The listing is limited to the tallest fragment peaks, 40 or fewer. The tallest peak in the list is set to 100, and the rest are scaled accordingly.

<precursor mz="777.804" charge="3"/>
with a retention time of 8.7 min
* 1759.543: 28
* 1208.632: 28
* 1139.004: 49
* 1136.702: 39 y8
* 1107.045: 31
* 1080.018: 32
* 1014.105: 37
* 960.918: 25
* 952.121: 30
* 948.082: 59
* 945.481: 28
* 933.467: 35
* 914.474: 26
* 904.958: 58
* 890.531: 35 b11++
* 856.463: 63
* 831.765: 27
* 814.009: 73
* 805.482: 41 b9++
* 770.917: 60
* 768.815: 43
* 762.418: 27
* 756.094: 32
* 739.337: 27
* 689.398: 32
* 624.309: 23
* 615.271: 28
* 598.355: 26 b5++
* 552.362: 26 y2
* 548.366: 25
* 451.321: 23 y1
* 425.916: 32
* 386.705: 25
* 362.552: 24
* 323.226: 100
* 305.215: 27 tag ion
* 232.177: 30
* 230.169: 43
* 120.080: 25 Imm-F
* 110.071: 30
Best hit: (tmtpro)-GQC(cam)IK(tmtpro)PLFGAVTK(tmtpro)
How sure: strong, 90%
Lower-ranked matches: none close
Modified residues: a TMTpro tag on the N-terminus, carbamidomethylation on C3, a TMTpro tag on K5 and a TMTpro tag on K13
Molecular formula: C88[13C]21H182N20[15N]6O26S
Calculated monoisotopic mass: 2330.3966 Da
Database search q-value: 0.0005
Stretches of unproven order: G1-K5, P6-G9, A10-V11

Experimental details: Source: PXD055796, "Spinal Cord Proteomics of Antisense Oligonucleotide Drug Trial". Sample organism: Homo sapiens. Sample conditions: run type: fraction series; material: spinal cord tissue; extract: high-pH reversed-phase peptide fraction; fraction: 49. Enzyme used for proteolysis: trypsin. Which instrument and fragmentation? Orbitrap Astral and HCD.